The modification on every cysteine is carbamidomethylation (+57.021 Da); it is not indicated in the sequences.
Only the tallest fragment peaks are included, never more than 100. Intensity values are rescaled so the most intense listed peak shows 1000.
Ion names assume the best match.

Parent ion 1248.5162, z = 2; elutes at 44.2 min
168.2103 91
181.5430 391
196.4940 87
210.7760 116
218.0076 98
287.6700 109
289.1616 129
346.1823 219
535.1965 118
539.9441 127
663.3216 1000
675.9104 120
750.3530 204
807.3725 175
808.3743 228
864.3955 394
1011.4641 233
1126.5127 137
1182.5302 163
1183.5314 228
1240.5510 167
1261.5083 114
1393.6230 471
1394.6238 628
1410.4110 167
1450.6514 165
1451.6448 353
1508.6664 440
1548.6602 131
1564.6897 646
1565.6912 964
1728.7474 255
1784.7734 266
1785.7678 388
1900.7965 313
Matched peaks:
289.1616: y3
346.1823: y4
663.3216: y7
750.3530: y8
807.3725: y9
864.3955: y10
1011.4641: y11
1126.5127: y12
1183.5314: y13
1240.5510: y14
1394.6238: y16
1451.6448: y17
1508.6664: y18
1565.6912: y19
1728.7474: y20
1785.7678: y21
1548.6602: y19-NH3
Leading candidate: GFGDGYNGYGGGPGGGN[+0.9840]FGGSPGYGGGR
Assignment confidence: highly likely
PTMs: deamidation on N17
Formula: C108H142N32O38
Monoisotopic mass: 2495.0163 Da
Precursor error: +0.6 ppm
Explained intensity: 61%
Bond coverage: 16 of 27
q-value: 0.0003
Taxon: Homo sapiens

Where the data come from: Source organism: Homo sapiens. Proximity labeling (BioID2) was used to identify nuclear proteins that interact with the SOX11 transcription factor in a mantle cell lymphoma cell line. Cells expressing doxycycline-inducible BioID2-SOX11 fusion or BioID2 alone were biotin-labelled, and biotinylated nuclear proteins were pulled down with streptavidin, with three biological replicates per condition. Conditions of this sample: strain: JVM2; material: nuclear protein extract; genotype: BioID2 only (control); treatment: doxycycline 0.1 ug/mL and biotin 50 uM; time: 24 h; extract: streptavidin pull-down of biotinylated proteins. The proteins had been digested by trypsin. Acquisition: HCD on Orbitrap Fusion Lumos.